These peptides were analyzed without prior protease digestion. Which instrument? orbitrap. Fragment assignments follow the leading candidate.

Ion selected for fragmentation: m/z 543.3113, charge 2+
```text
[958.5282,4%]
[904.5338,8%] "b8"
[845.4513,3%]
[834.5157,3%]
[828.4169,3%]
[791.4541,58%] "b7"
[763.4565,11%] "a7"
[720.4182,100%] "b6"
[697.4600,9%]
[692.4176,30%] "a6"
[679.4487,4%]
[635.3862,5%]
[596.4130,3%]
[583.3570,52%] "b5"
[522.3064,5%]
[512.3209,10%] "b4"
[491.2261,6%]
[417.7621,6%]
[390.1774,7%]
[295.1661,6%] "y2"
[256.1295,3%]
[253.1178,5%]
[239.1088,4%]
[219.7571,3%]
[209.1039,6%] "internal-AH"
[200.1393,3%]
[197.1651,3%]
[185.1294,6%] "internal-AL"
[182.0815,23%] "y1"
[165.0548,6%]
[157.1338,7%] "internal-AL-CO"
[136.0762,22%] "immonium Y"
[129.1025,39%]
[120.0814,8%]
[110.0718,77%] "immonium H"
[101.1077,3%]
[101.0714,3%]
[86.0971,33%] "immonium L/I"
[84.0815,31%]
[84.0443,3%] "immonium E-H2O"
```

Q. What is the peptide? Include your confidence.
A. RLLEAHALY
Reliability: 99%
Probably mixed in: KLQLITHAY (2+, m/z 543.82): y2 253.1178, y3 390.1774, y4 491.2261, b5 596.4130, b6 697.4600, b7 834.5157, y7 845.4513